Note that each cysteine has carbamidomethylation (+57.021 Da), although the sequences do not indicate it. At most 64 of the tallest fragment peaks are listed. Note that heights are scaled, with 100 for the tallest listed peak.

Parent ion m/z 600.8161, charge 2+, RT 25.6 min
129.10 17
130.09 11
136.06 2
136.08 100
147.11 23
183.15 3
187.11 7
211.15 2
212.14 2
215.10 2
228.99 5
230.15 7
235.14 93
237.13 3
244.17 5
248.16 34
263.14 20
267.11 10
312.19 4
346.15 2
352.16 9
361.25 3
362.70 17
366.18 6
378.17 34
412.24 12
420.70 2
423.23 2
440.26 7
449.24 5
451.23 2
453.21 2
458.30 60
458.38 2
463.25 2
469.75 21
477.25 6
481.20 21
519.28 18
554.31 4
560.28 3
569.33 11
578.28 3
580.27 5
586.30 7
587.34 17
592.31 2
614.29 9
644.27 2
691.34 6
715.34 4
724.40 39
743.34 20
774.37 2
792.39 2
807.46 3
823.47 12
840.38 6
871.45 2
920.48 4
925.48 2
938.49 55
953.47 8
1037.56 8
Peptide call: no reliable match
Neutral mass: 1199.618 Da

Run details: Sample details: organism: Metallosphaera javensis; material: whole cells; treatment: none (host monoculture). The proteins were cleaved with trypsin. Acquisition: HCD on Orbitrap Exploris 480.